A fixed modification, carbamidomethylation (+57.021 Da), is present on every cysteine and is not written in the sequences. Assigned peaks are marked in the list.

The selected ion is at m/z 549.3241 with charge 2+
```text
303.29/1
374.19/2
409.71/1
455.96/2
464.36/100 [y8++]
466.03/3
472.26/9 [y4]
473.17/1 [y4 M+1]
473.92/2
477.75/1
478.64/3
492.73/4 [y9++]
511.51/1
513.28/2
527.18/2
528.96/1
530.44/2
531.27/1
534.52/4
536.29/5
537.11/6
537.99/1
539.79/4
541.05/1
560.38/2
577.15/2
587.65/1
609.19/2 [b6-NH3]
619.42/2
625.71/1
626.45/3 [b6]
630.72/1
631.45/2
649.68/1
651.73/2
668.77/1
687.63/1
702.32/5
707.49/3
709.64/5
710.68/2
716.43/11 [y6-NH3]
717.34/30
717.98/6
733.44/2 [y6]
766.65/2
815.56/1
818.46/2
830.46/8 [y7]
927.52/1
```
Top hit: LGPPNFPSLR
Chance of being right: 0.99
Next best: -
Mods: none | Theoretical neutral mass: 1096.6029 Da | Mass error: +28.0 ppm | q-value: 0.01 | Measured neutral mass: 1096.634 Da

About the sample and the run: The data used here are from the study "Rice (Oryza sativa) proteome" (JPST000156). In terms of species, the sample is from Oryza sativa. Sample conditions: material: undifferentiated cultured cells; extract: tryptic digest; fraction: SCX fraction 5. Cleavage enzyme: trypsin. The data come from LTQ Orbitrap. Fragment m/z values are accurate only to about 0.5.